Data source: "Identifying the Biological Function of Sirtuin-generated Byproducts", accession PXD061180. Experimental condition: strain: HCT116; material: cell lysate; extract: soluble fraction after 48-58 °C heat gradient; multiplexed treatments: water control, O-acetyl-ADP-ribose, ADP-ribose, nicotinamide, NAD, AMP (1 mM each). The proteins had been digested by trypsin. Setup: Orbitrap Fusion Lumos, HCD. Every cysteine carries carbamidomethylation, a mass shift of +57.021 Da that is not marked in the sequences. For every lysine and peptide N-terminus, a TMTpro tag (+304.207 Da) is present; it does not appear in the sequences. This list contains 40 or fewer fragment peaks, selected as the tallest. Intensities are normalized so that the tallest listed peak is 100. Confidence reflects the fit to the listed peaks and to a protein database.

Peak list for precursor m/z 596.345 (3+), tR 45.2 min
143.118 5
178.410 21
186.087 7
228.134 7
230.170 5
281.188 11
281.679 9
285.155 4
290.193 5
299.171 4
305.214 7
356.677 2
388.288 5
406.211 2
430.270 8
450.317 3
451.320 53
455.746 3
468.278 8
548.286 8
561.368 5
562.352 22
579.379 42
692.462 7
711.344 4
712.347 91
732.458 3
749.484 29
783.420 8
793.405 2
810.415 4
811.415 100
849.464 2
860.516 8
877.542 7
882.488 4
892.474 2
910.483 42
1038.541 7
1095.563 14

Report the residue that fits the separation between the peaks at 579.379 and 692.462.
The spacing comes out at 113.083. That corresponds to leucine or isoleucine (L/I), residue mass 113.084.

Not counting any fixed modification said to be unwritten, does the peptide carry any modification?
No.

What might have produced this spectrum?
YEDVVQGLQK
Confidence: 0.99
Not ruled out: none in contention

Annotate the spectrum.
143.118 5 ?
178.410 21 ?
186.087 7 internal QG
228.134 7 internal VQ
230.170 5 ?
281.188 11 ?
281.679 9 y2-NH3²⁺
285.155 4 internal VQG
290.193 5 y2²⁺
299.171 4 internal QGL
305.214 7 cleaved tag
356.677 2 ?
388.288 5 ?
406.211 2 ?
430.270 8 ?
450.317 3 ?
451.320 53 y1
455.746 3 ?
468.278 8 b1
548.286 8 ?
561.368 5 y2-H2O
562.352 22 y2-NH3
579.379 42 y2
692.462 7 y3
711.344 4 ?
712.347 91 b3
732.458 3 y4-NH3
749.484 29 y4
783.420 8 a4
793.405 2 b4-H2O
810.415 4 ?
811.415 100 b4
849.464 2 ?
860.516 8 y5-NH3
877.542 7 y5
882.488 4 a5
892.474 2 b5-H2O
910.483 42 b5
1038.541 7 b6
1095.563 14 b7

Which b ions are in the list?
b1, b3, b4, b5, b6 and b7.

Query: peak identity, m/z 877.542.
m/z 877.542 is y5: the last 5 residues (QGLQK), charge 1+.

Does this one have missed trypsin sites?
None.